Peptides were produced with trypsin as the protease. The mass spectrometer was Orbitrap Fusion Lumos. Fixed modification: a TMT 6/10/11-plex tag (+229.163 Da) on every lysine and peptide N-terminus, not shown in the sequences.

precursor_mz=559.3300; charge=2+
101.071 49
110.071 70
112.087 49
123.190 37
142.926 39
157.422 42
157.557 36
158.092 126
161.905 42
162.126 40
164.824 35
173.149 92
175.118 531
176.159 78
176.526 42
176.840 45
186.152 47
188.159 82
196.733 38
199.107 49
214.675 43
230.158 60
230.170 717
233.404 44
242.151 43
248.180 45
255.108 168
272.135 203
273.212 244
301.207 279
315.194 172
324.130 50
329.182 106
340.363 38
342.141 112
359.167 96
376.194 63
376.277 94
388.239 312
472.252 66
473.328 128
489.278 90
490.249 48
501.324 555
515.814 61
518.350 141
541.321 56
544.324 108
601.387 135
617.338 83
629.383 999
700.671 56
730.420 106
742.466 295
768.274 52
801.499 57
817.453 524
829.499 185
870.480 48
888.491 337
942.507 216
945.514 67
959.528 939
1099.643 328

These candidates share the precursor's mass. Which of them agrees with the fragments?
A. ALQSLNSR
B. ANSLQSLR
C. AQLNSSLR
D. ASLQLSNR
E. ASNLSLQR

Candidate D: ASLQLSNR. Matched b and y ion counts: 7 for A, 3 for B, 3 for C, 12 for D and 5 for E.

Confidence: firm, 99%
Fragment assignments:
175.118  y(1)
376.194  y(3)
489.278  y(4)
617.338  y(5)
730.420  y(6)
817.453  y(7)
301.207  b(1)
388.239  b(2)
501.324  b(3)
629.383  b(4)
742.466  b(5)
829.499  b(6)
158.092  y(1)-NH3
272.135  y(2)-NH3
359.167  y(3)-NH3
472.252  y(4)-NH3
273.212  a(1)
473.328  a(3)
601.387  a(4)
801.499  a(6)
242.151  internal LQ
329.182  internal SLQ
101.071  immonium Q
112.087  immonium R-NH3
230.170  tag ion